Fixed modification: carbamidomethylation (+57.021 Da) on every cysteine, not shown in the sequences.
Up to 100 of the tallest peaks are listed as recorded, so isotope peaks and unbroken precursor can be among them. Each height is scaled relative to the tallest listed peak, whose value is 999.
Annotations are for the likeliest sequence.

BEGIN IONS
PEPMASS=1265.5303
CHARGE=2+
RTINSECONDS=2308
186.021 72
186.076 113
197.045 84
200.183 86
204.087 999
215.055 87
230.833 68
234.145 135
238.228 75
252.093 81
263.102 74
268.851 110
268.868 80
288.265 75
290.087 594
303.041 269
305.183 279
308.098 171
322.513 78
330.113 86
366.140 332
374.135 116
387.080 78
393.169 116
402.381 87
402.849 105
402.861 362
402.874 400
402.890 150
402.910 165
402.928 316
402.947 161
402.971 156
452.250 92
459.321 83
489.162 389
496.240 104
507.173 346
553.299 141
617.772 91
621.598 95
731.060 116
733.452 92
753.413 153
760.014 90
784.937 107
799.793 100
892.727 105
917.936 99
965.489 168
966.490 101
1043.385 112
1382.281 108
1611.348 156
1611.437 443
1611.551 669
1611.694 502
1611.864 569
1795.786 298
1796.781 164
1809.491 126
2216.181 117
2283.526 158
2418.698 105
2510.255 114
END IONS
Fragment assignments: y2 at 234.145, y3 at 305.183, y4 at 452.250, y5 at 553.299, y7 at 753.413, y9 at 965.489, y17 at 1795.786, b4 at 507.173, b3-H2O at 374.135, b4-H2O at 489.162, y9 iso1 at 966.490, y17 iso1 at 1796.781
Peptide matches: {"EDFDVEPADSEGNCPDSLTFASK": 0.90}
PTMs: only the fixed ones | Monoisotopic mass: 2529.0489 Da | Mass error: -1.1 ppm | Matched intensity: 19% | Bonds covered: 8 of 22 | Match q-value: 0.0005 | Residues whose order the peaks leave open: E1-D4, V5-E6, P7-C14, P15-D16, S17-L18, S22-K23

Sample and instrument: Protease for the digest: trypsin. The fragmentation method was CID, and the measurements were made on Q Exactive HF.